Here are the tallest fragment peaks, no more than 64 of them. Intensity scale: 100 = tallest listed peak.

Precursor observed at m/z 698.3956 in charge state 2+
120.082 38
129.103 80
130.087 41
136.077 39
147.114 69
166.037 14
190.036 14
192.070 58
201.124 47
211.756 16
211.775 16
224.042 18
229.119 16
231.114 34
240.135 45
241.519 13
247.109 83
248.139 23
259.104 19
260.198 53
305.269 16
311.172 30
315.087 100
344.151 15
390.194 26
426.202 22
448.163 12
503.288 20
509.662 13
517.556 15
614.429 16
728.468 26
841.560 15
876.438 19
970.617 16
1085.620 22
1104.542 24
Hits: {"(pyro)-QKADELNLQILK": "99%"}
PTMs: cyclisation to pyroglutamate on the N-terminus
Chemical formula: C62H106N16O20
Bonds covered: 8 of 11
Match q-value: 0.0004
Protein: Protein AroA(G) (aroA, P39912)
Location: 11-22
Taxon: Bacillus subtilis
Ions assigned: 129.103 [y1-H2O]; 130.087 [y1-NH3]; 147.114 [y1]; 240.135 [b2]; 260.198 [y2]; 311.172 [b3]; 426.202 [b4]; 614.429 [y5]; 728.468 [y6]; 841.560 [y7]; 1085.620 [y9]

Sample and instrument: The sample derives from Bacillus subtilis subsp. subtilis str. 168. Sample details: strain: 168. Digestion enzyme: trypsin. Run on Q Exactive.